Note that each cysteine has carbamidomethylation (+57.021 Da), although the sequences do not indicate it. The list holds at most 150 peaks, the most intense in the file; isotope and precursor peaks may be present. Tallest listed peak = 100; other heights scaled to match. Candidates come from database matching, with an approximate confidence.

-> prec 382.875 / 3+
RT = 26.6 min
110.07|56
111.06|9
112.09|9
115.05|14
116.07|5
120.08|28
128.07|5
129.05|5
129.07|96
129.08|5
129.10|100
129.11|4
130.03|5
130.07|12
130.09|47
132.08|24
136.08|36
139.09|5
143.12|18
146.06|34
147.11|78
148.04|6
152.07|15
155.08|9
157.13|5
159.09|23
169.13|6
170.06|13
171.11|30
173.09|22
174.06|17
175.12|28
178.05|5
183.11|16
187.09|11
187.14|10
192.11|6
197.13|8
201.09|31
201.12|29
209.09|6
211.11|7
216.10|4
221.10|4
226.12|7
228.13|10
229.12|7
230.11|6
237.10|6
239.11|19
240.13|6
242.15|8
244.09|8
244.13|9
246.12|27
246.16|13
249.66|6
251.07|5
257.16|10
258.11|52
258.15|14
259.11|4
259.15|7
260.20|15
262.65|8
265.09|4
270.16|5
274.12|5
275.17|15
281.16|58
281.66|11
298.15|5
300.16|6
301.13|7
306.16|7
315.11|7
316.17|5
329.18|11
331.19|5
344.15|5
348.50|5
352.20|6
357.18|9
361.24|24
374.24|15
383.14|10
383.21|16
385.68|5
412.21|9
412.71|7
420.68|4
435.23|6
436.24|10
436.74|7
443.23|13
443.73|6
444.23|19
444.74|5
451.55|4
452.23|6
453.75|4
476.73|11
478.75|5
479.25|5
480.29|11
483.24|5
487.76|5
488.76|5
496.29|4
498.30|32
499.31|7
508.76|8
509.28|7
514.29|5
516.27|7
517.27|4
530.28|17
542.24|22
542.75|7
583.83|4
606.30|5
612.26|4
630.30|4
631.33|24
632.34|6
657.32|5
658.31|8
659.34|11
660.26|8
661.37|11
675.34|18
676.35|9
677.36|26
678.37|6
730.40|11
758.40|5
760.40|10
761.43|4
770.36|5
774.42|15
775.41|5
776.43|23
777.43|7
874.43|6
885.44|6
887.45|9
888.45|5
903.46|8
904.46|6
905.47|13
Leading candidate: no confident match
Neutral mass: 1145.603 Da

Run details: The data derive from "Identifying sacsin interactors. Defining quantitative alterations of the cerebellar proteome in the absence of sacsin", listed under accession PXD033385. Species listed for the study: Homo sapiens and Mus musculus. Enzyme: trypsin. Precursors were fragmented using HCD.